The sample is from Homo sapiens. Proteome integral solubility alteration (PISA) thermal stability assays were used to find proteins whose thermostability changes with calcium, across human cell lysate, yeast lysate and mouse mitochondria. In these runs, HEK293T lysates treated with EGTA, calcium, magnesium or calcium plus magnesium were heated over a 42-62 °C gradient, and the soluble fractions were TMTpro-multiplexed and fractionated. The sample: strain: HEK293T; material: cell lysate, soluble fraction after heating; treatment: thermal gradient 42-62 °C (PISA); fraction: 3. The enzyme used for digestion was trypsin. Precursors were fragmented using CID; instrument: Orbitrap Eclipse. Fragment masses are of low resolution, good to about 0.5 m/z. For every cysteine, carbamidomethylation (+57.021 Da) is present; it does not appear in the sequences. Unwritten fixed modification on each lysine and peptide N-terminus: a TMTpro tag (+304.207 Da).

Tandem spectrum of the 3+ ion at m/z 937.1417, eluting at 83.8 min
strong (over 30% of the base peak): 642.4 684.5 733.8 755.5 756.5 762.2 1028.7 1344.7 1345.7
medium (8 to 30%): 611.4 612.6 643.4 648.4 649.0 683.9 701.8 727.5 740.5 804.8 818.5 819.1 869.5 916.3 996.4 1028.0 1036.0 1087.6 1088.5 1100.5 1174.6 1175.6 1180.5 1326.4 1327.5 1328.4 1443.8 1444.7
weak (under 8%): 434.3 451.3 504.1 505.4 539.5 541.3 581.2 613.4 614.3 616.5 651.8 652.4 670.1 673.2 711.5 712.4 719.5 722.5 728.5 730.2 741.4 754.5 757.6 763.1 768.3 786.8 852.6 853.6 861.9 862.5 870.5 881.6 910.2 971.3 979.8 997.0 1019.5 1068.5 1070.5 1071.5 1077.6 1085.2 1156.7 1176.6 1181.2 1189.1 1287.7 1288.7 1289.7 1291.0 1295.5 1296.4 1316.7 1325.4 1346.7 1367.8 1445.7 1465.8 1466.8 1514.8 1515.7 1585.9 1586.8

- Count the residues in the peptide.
  Peptide length = 20 residues.

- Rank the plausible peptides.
  EAHLPPGAM[+15.9949]AAVGLSW[+31.9898]EECK
Assignment confidence: strong

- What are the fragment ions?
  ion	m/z
b4	755.5
b12++	733.8
y8	1344.7
y8 13C	1345.7
b13++	762.2
b3	642.4
b4 13C	756.5
y6	1174.6
b11++	683.9
y16++	1028.0
y6 13C	1175.6
y2	611.4
y3	740.5
b17++	1036.0
b10++	648.4
y9 13C	1444.7
y5	1087.6
y9	1443.8
y4	869.5
b19++ or y19-NH3++	1180.5
a4	727.5
y5 13C	1088.5
b3 13C	643.4
b14++	818.5
y7	1287.7
y1	451.3
y7 13C	1288.7
y4 13C	870.5
y5-NH3	1070.5
b2	505.4
b5	852.6
y3 13C	741.4
y10	1514.8
b12 13C	1466.8
b12	1465.8
y6-H2O	1156.7
y5-NH3 13C	1071.5
y11	1585.9
b8	1077.6

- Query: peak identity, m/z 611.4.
  That's y2 at m/z 611.4, in other words the last 2 residues (CK), charge 1+.